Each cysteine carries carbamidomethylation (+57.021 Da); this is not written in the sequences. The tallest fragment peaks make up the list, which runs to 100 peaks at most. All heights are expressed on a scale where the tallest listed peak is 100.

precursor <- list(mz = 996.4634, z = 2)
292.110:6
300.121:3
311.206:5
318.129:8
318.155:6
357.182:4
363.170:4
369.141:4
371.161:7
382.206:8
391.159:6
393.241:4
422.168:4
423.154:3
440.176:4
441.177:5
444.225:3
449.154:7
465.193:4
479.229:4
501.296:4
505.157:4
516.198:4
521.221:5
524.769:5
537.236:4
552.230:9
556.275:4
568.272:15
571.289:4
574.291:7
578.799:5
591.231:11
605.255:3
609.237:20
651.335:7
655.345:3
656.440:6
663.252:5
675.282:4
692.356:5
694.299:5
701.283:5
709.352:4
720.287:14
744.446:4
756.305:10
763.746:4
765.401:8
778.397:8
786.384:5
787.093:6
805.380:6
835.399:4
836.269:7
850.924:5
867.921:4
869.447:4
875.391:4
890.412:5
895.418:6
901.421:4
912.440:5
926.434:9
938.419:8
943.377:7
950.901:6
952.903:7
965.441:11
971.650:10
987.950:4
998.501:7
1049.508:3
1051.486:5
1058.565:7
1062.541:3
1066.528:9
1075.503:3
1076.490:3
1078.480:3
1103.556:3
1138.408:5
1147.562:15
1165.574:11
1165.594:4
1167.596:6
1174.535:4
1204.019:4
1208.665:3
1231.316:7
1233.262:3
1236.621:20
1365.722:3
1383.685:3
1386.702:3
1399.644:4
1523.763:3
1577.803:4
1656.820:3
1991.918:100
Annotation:
  292.11 y3 +SAD
  609.24 y6 +STE
  756.31 y7 +F
  382.21 b4
  568.27 b6 +EG
  1066.53 b11
  1165.59 b12 +V
  1236.62 b13 +A
  1383.69 b14 +F
  591.23 y6-H2O
  1049.51 b11-NH3
  1147.56 b12-H2O
  987.95 parent-NH3(2+)
  1991.92 parent
Peptide: NPLGEGPVSNTVAFSTESAD
Assignment confidence: 90%
Lower-ranked matches: none close
Mass error: +0.1 ppm
Cleavages seen: 7 of 19
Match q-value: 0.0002
Protein's organism: Homo sapiens
Measured neutral mass: 1990.912 Da
Cleavage: one end was not made by the enzyme

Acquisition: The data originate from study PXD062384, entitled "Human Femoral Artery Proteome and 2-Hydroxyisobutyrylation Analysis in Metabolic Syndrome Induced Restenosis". The sample was obtained from Homo sapiens. The proteins underwent trypsin digestion. These spectra were measured on timsTOF Pro. Fragment peaks have been charge-reduced to 1+ wherever their charge could be determined.